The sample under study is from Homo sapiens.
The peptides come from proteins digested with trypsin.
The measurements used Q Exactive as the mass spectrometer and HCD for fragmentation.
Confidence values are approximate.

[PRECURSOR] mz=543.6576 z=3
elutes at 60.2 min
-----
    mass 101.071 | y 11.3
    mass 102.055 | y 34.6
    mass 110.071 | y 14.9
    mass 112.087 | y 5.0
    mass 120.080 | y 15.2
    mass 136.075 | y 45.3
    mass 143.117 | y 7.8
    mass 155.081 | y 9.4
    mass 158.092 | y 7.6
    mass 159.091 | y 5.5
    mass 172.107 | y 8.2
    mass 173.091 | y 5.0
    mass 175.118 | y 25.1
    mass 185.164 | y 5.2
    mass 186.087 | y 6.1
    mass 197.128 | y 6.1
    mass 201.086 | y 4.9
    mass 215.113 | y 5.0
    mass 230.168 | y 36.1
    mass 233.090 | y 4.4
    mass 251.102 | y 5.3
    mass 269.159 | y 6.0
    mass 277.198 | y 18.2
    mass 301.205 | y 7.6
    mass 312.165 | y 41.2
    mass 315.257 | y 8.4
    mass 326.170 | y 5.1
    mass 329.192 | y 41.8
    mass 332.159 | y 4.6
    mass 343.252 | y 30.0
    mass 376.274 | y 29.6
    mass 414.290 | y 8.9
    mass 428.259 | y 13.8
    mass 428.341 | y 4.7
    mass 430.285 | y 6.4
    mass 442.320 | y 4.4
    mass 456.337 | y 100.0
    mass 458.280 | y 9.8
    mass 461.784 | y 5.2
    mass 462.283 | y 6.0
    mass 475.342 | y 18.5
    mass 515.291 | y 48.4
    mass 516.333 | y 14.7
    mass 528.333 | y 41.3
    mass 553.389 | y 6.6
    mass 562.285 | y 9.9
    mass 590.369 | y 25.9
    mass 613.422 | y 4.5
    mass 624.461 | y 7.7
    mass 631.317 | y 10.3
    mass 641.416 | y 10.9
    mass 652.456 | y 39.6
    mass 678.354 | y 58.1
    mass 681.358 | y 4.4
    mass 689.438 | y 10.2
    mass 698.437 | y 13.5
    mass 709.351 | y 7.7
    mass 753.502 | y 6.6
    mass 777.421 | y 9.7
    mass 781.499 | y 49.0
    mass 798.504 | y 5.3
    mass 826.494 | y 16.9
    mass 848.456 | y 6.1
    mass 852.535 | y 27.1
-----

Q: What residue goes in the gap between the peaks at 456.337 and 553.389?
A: The gap is 97.052, which matches proline (P), residue mass 97.053.

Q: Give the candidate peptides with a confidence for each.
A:
1. (+229.16)-LLPVEAVYSVPGR, 99%

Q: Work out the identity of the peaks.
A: {"immonium E": 102.055, "immonium R-NH3": 112.087, "immonium Y": 136.075, "internal PG": 155.081, "y1-NH3": 158.092, "internal EA-CO": 173.091, "y1": 175.118, "internal PV": 197.128, "internal EA": 201.086, "y2-NH3": 215.113, "intact tag": 230.168, "internal YS-H2O": 233.090, "internal YS": 251.102, "y3-NH3": 312.165, "a1": 315.257, "internal PVE": 326.170, "y3": 329.192, "b1": 343.252, "y4": 428.259, "a2": 428.341, "b2": 456.337, "y5": 515.291, "b3": 553.389, "a4": 624.461, "b4": 652.456, "y6": 678.354, "a5": 753.502, "y7": 777.421, "b5": 781.499, "y8": 848.456, "b6": 852.535}